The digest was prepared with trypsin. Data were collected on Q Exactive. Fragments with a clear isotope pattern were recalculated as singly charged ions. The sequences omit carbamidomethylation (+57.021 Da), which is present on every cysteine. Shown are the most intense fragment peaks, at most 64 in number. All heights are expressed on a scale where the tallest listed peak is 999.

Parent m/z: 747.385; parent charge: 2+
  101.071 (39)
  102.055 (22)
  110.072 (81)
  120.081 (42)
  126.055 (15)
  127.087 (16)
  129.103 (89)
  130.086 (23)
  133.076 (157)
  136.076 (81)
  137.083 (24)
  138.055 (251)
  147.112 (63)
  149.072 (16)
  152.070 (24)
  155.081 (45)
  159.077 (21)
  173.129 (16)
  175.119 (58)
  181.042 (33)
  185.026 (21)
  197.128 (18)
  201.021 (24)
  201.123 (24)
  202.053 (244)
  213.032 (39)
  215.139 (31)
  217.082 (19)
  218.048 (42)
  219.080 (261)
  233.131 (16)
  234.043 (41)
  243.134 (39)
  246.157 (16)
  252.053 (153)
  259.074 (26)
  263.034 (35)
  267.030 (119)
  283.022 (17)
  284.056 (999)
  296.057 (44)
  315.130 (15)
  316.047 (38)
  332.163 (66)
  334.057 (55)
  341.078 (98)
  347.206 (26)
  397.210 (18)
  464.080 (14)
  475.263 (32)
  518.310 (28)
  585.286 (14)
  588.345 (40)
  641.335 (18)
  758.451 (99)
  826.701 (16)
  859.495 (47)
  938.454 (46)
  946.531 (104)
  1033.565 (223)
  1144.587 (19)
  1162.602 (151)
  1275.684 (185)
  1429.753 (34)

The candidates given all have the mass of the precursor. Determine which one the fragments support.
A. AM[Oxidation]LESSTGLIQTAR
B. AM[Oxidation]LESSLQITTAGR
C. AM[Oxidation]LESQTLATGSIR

A, sequence AM[Oxidation]LESSTGLIQTAR. Ion matches (b and y): 13 for A, 8 for B and 7 for C.

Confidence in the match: near certain
Annotated peaks: y1 +R = 175.12 | y2 +A = 246.16 | y3 +T = 347.21 | y4 +Q = 475.26 | y5 +I = 588.35 | y7 +GL = 758.45 | y8 +T = 859.50 | y9 +S = 946.53 | y10 +S = 1033.57 | y11 +E = 1162.60 | y12 +L = 1275.68 | b2 +AM[Oxidation] = 219.08 | b3 +L = 332.16 | y11-H2O = 1144.59 | b2-CH4SO = 155.08 | b4-CH4SO = 397.21 | imm. Q = 101.07 | imm. E = 102.06